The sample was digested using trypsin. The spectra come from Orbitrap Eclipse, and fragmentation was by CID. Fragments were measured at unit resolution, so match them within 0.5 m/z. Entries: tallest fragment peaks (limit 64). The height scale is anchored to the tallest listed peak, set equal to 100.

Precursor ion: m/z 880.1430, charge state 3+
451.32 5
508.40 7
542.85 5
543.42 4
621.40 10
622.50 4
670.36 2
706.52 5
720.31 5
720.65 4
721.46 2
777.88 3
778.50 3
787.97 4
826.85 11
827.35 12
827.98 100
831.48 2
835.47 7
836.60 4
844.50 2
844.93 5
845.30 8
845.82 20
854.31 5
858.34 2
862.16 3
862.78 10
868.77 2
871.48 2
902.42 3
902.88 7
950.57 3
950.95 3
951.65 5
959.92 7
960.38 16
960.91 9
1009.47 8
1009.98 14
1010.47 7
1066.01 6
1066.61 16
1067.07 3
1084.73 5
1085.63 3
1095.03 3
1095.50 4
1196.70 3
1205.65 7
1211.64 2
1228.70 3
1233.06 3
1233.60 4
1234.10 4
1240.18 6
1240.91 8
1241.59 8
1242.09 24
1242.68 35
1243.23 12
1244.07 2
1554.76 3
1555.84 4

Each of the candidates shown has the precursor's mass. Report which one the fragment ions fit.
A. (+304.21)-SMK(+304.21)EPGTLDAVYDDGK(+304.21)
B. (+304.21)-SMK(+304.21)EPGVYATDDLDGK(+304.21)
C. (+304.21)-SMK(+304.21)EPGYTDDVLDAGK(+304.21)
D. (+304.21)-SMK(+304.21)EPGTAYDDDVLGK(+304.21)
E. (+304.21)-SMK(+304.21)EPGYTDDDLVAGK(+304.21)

Answer: D ((+304.21)-SMK(+304.21)EPGTAYDDDVLGK(+304.21)). The b and y ion matches total 10 for A, 11 for B, 8 for C, 18 for D and 8 for E.

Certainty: 99%
Annotation: 451.32 -> y1+, 508.40 -> y2+, 542.85 -> b4++, 621.40 -> y3+, 622.50 -> y3+ M+1, 777.88 -> y12++, 835.47 -> y5+, 836.60 -> y5+ M+1, 845.30 -> b10++, 902.42 -> b11++, 950.57 -> y6+, 960.38 -> b12++, 1009.98 -> b13++, 1084.73 -> b4+, 1085.63 -> b4+ M+1, 1228.70 -> y8+, 1554.76 -> y12+, 1555.84 -> b9-H2O+